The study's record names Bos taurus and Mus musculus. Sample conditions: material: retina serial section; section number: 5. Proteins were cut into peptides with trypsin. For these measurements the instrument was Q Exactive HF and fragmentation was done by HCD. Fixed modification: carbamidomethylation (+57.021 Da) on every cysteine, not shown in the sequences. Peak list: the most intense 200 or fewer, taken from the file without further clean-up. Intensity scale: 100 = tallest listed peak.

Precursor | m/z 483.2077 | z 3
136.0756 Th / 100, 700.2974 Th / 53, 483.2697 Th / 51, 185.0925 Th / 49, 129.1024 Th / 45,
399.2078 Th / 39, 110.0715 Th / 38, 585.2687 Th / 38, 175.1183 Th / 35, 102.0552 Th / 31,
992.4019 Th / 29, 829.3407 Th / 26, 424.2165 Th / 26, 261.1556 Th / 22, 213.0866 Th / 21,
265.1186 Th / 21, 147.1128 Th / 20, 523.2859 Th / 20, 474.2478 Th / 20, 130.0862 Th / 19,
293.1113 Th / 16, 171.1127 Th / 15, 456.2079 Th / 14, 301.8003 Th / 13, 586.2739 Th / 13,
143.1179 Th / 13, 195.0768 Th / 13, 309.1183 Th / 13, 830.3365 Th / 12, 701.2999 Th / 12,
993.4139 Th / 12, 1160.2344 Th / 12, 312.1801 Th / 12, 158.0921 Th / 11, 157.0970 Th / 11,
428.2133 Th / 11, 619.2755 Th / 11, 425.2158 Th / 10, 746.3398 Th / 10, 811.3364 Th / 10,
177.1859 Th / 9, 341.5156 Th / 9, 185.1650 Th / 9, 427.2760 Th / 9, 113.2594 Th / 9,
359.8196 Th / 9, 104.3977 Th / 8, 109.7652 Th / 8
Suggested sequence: DPSGVYEDGESHR (99%)
Mods: none | Elemental formula: C59H86N18O25 | Precursor mass error: +0.1 ppm | Bonds covered: 8 of 12 | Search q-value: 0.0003 | Source protein: Leucine-rich repeat, immunoglobulin-like domain and transmembrane domain-containing protein 2 (Lrit2, Q6PFC5) | Protein positions: 523-535 | Protein's organism: Mus musculus | Observed mass: 1446.601 Da | Residues whose order the peaks leave open: D1-P2, S3-V5, G9-E10
Assigned peaks:
immonium Y: 136.08
y6: 700.30
a2: 185.09
internal GV-CO: 129.10
y3: 399.21
immonium H: 110.07
y5: 585.27
y1: 175.12
immonium E: 102.06
y8: 992.40
y7: 829.34
b2: 213.09
internal YE-CO: 265.12
internal YE: 293.11
b5: 456.21
y5+i: 586.27
b2-H2O: 195.08
y7+i: 830.34
y6+i: 701.30
y8+i: 993.41
y2: 312.18
y1-NH3: 158.09
internal GV: 157.10
a5: 428.21
b6: 619.28
y7-H2O: 811.34